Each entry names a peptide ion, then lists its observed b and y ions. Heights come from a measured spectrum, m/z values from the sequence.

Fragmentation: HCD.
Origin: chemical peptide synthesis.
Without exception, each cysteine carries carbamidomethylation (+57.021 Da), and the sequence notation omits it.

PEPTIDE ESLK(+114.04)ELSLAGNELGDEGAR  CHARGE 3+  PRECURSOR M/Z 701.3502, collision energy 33
175.1190(11) = y1+
217.0819(6) = b2+
246.1561(1) = y2+
303.1775(17) = y3+
330.1660(3) = b3+
359.1799(1) = y7++
432.2201(41) = y4+
547.2471(12) = y5+
572.3038(8) = b4+
604.2686(100) = y6+
717.3526(64) = y7+
778.4017(2) = b14++
814.4305(6) = b6+
846.3952(19) = y8+
901.4625(8) = b7+
960.4381(14) = y9+
1014.5466(5) = b8+
1017.4596(41) = y10+
1085.5837(2) = b9+
1088.4967(20) = y11+
1201.5808(3) = y12+
1288.6128(4) = y13+
1401.6969(2) = y14+

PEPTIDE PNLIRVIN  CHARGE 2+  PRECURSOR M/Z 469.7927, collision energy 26
133.0608(18) = y1+
212.1030(51) = b2+
325.1870(20) = b3+
347.2239(20) = b6++
403.7660(24) = b7++
501.3144(20) = y4+
614.3984(48) = y5+
693.4406(26) = b6+
727.4825(68) = y6+
806.5247(14) = b7+
841.5254(100) = y7+

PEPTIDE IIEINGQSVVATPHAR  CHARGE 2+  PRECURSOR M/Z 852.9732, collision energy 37
175.1190(23) = y1+
227.1754(100) = b2+
246.1561(12) = y2+
356.2180(74) = b3+
383.2150(8) = y3+
469.3021(5) = b4+
480.2677(90) = y4+
581.3154(34) = y5+
640.3665(4) = b6+
652.3525(65) = y6+
751.4210(77) = y7+
850.4894(35) = y8+
937.5214(87) = y9+
1065.5800(17) = y10+
1122.6014(68) = y11+
1236.6444(86) = y12+
1349.7284(19) = y13+
1478.7710(20) = y14+

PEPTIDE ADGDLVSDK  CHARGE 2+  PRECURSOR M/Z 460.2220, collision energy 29
147.1128(12) = y1+
187.0713(48) = b2+
244.0928(5) = b3+
262.1397(11) = y2+
349.1718(58) = y3+
359.1198(7) = b4+
424.7034(2) = y8++
448.2402(38) = y4+
472.2038(2) = b5+
561.3243(37) = y5+
676.3512(16) = y6+
733.3727(100) = y7+
848.3996(48) = y8+

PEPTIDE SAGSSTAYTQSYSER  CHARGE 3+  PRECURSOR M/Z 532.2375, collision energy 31
159.0764(32) = b2+
175.1190(16) = y1+
216.0979(9) = b3+
277.6321(3) = y4++
303.1299(5) = b4+
304.1616(5) = y2+
321.1481(1) = y5++
390.1619(2) = b5+
391.1936(32) = y3+
435.7012(2) = y7++
554.2569(31) = y4+
562.2467(2) = b7+
641.2889(100) = y5+
690.3073(2) = y12++
725.3101(5) = b8+
754.3366(2) = y14++
769.3475(35) = y6+
870.3952(26) = y7+
1033.4585(8) = y8+

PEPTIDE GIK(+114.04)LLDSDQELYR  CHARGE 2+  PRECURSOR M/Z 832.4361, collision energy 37
175.1190(28) = y1+
338.1823(10) = y2+
413.2507(33) = b3+
451.2664(12) = y3+
526.3348(10) = b4+
580.3090(5) = y4+
708.3675(40) = y5+
823.3945(10) = y6+
910.4265(67) = y7+
1025.4534(69) = y8+
1138.5375(100) = y9+
1251.6216(75) = y10+

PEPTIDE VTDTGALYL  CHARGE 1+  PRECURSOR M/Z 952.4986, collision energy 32
201.1234(18) = b2+
295.1652(43) = y2+
316.1503(15) = b3+
417.1980(14) = b4+
474.2195(16) = b5+
545.2566(100) = b6+
658.3406(49) = b7+
821.4039(8) = b8+

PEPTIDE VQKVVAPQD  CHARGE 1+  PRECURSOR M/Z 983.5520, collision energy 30
228.1343(49) = b2+
356.2292(29) = b3+
359.1561(62) = y3+
430.1932(26) = y4+
455.2976(66) = b4+
554.3661(41) = b5+
625.4032(100) = b6+
756.4250(8) = y7+

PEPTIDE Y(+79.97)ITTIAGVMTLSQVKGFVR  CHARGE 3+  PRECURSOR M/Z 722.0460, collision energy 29
357.1210(29) = b2+
458.1687(27) = b3+
478.2773(19) = y4+
606.3722(17) = y5+
633.3553(14) = y11++
705.4406(9) = y6+
711.4003(51) = y13++
746.9189(100) = y14++
803.4609(33) = y15++
833.4992(8) = y7+
853.9847(30) = y16++
904.5085(50) = y17++
920.5312(35) = y8+
1033.6152(15) = y9+
1134.6630(17) = y10+
1265.7035(12) = y11+

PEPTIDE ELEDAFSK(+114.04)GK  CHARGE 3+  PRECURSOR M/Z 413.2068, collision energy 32
147.1128(5) = y1+
204.1343(30) = y2+
243.1339(8) = b2+
267.1557(3) = y4++
340.6899(5) = y5++
372.1765(1) = b3+
446.2722(35) = y3+
487.2035(5) = b4+
533.3042(100) = y4+
558.2406(3) = b5+
680.3726(23) = y5+
751.4097(7) = y6+
866.4366(4) = y7+